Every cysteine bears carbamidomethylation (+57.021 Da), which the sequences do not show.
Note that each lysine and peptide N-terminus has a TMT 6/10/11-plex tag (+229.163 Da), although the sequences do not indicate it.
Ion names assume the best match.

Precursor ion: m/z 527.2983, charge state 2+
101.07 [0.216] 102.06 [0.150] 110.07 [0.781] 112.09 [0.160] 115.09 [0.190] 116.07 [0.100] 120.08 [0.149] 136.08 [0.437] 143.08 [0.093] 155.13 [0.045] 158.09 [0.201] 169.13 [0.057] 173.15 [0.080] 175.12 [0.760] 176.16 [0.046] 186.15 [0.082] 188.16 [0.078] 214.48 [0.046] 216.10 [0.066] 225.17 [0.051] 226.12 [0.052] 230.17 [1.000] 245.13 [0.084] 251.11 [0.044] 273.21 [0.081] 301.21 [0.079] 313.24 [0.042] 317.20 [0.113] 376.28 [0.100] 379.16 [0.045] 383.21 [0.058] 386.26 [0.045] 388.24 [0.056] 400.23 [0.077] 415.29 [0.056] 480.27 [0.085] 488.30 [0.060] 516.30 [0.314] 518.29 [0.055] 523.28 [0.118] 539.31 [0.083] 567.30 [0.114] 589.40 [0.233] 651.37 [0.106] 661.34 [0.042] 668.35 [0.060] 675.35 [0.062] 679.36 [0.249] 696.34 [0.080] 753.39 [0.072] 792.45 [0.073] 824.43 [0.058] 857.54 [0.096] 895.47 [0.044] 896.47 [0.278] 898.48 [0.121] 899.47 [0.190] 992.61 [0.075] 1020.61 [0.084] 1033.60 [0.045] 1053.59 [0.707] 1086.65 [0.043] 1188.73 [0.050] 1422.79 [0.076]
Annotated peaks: 175.12: y1 +R; 753.39: y6; 301.21: b1 +A; 388.24: b2 +S; 516.30: b3 +Q; 679.36: b4 +Y; 792.45: b5 +L; 158.09: y1-NH3; 245.13: y2-NH3; 273.21: a1; 488.30: a3; 651.37: a4; 518.29: p-H2O++; 1053.59: p; 379.16: SQY internal; 101.07: imm Q; 112.09: imm R-NH3; 136.08: imm Y; 230.17: intact tag
Call: ASQYLSR
Confidence in the match: 0.98
Modifications: only the fixed ones | Elemental formula: C43[13C]4H77N12[15N]O14 | Calculated monoisotopic mass: 1052.5817 Da | Intensity explained: 51% | Backbone bonds with an ion: 6 of 6 | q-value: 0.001 | Order not shown by the fragments: none

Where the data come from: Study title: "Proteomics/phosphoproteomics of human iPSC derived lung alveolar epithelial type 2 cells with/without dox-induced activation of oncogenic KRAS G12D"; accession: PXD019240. The sample analysed here came from Homo sapiens. Recorded for this sample: strain: iPSC line with NKX2-1 GFP and SFTPC tdTomato reporters; material: iPSC-derived alveolar epithelial type 2 cells; genotype: doxycycline-inducible KRAS G12D in AAVS1; extract: whole proteome; tmt mix: doxycycline vs vehicle. The protease here was trypsin. MS used: Q Exactive HF-X. Fragments with a clear isotope pattern were recalculated as singly charged ions.